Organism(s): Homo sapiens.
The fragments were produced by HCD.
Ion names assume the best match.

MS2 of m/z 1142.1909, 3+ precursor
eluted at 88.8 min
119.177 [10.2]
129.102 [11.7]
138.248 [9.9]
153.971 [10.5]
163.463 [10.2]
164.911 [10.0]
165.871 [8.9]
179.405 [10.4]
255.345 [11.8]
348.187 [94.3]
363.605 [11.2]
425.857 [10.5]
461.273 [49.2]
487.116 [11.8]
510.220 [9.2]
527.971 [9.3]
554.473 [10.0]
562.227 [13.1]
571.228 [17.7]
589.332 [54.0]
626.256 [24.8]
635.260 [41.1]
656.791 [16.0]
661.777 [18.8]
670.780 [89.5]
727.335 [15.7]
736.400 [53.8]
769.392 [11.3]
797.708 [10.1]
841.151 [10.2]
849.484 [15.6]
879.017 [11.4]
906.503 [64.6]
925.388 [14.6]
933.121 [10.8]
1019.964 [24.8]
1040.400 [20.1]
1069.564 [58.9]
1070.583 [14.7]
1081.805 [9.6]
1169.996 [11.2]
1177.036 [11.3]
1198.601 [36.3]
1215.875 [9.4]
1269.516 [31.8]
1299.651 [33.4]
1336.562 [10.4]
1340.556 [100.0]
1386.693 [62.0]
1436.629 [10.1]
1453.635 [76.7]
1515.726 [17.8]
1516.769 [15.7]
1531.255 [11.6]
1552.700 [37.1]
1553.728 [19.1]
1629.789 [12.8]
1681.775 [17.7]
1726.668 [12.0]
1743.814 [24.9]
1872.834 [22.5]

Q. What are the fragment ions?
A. y3 +SNK at 348.187, y4 +I at 461.273, y5 +Q at 589.332, y6 +F at 736.400, y7 +L at 849.484, y8 +G at 906.503, y9 +Y at 1069.564, y10 +E at 1198.601, y11 +T at 1299.651, y12 +S at 1386.693, y13 +E at 1515.726, y14 +N at 1629.789, y15 +N at 1743.814, y16 +E at 1872.834, b8 at 925.388, b9 +D at 1040.400, b10++ +T at 571.228, b11 +Q at 1269.516, b11++ at 635.260, b12 +A at 1340.556, b12++ at 670.780, b13 +I at 1453.635, b13++ at 727.335, b14 +V at 1552.700, b15 +E at 1681.775, b18++ +NNE at 1019.964, y1-H2O at 129.102, b10-H2O++ at 562.227, b11-H2O++ at 626.256, b12-H2O++ at 661.777, b13-NH3 at 1436.629, b21-NH3++ at 1169.996, b24-NH3++ at 1336.562

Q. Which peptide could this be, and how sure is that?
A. TMFHTSGYDTQAIVENNESTEYGLFQISNK - 99%

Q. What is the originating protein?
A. Alpha-lactalbumin (LALBA, P00709), residues 48 to 77.